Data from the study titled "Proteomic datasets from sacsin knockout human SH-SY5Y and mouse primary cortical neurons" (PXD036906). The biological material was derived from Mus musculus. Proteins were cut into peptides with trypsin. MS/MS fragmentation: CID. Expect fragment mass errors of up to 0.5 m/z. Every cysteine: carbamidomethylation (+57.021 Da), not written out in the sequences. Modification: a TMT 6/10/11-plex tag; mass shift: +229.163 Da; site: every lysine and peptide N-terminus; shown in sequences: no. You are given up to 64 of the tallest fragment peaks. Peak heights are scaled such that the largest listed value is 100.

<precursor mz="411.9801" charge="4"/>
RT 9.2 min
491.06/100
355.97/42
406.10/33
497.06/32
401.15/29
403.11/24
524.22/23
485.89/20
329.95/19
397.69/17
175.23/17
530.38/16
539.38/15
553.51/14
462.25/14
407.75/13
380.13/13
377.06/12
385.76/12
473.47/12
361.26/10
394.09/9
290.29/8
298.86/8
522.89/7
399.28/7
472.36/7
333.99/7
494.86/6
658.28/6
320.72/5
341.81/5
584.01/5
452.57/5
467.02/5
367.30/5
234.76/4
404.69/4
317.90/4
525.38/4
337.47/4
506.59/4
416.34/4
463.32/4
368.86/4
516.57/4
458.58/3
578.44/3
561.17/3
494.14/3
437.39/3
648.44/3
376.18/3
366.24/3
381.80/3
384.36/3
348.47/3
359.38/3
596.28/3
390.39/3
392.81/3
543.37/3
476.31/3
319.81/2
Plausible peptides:
* RSQTERPVTADR | confident, 99%
Calculated monoisotopic mass: 1643.8906 Da
Precursor mass error: +0.4 ppm
Share of listed intensity explained: 27%
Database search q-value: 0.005
Source protein: Signal-induced proliferation-associated 1-like protein 1 (Sipa1l1, Q8C0T5)
Matched peaks: 175.23 [y1], 290.29 [y2], 361.26 [y3], 462.25 [y4], 329.95 [y6++], 473.47 [b2], 491.06 [b11+++], 463.32 [y4 iso1]